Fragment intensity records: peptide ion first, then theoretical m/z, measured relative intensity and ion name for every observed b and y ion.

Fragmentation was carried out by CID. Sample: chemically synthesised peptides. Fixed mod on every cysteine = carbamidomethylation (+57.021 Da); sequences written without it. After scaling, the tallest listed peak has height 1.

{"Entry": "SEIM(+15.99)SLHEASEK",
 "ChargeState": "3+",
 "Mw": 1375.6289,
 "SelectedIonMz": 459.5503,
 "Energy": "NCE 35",
 "msms": [[147.113,0.004,"y1"],[217.082,0.126,"b2"],[276.155,0.002,"y2"],[330.166,0.015,"b3"],[350.667,0.015,"y6++"],[363.187,0.005,"y3"],[407.209,0.009,"y7++"],[407.692,0.009,"b7++"],[434.225,0.005,"y4"],[450.725,0.081,"y8++"],[472.213,0.001,"b8++"],[477.201,0.007,"b4"],[524.242,0.160,"y9++"],[551.248,0.003,"b10++"],[563.267,0.013,"y5"],[564.233,0.005,"b5"],[580.784,1.000,"y10++"],[615.769,0.004,"b11++"],[645.306,0.043,"y11++"],[677.317,0.001,"b6"],[700.326,0.004,"y6"],[813.410,0.001,"y7"],[814.376,0.001,"b7"],[900.442,0.005,"y8"],[1014.456,0.002,"b9"],[1101.488,0.001,"b10"]]}

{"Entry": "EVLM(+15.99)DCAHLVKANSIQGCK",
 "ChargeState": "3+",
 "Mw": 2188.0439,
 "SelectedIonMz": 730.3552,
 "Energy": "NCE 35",
 "msms": [[229.118,0.067,"b2"],[246.615,0.006,"y4++"],[303.157,0.022,"y5++"],[307.143,0.072,"y2"],[342.202,0.027,"b3"],[364.165,0.156,"y3"],[439.213,0.063,"y8++"],[486.699,0.038,"b8++"],[489.238,0.047,"b4"],[492.223,0.092,"y4"],[503.261,0.340,"y9++"],[543.241,0.051,"b9++"],[552.795,0.288,"y10++"],[604.265,0.071,"b5"],[605.308,0.122,"y5"],[609.337,0.288,"y11++"],[656.823,0.211,"b11++"],[677.867,0.326,"y12++"],[692.340,0.228,"y6"],[692.342,0.228,"b12++"],[713.385,0.992,"y13++"],[749.363,0.073,"b13++"],[792.879,0.047,"b14++"],[793.401,0.552,"y14++"],[806.383,0.162,"y7"],[835.332,0.026,"b7"],[850.914,1.000,"y15++"],[877.420,0.341,"y8"],[913.450,0.054,"b16++"],[972.391,0.124,"b8"],[980.974,0.437,"y17++"],[1005.515,0.186,"y9"],[1021.976,0.046,"b18++"],[1030.508,0.038,"y18++"],[1085.475,0.045,"b9"],[1104.583,0.068,"y10"],[1184.544,0.090,"b10"],[1217.667,0.042,"y11"]]}

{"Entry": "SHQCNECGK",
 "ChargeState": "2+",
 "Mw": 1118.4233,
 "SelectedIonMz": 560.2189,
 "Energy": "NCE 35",
 "msms": [[225.098,0.502,"b2"],[353.157,0.125,"b3"],[364.165,0.120,"y3"],[378.640,0.107,"b6++"],[384.144,0.136,"y6++"],[448.173,0.170,"y7++"],[493.208,0.074,"y4"],[607.250,0.078,"y5"],[627.230,0.055,"b5"],[756.273,0.153,"b6"],[767.281,0.582,"y6"],[895.340,1.000,"y7"],[916.304,0.055,"b7"]]}